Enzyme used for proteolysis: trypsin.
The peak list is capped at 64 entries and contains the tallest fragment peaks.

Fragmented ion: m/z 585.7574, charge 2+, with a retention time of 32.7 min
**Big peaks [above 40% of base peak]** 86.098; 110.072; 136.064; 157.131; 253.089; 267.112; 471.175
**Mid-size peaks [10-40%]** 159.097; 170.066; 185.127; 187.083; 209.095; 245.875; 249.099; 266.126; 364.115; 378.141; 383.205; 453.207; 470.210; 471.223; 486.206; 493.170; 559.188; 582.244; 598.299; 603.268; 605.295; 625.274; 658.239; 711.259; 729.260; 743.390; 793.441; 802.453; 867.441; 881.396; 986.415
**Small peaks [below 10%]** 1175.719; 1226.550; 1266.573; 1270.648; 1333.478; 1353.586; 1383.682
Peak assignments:
imm L/I 86.10
imm H 110.07
a2 157.13
b2 185.13
y4 471.18
y6-H2O 711.26
y6 729.26
y8 986.42
Candidate peptides:
  ALAWEEHDEA (highly likely, 90%)
Chemical formula: C51H71N13O19
Precursor error: +1.1 ppm
Intensity explained: 31%
Cleavages seen: 3 of 9
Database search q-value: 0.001
Order not fixed by the main ion series: A1-L2, A3-W4, H7-A10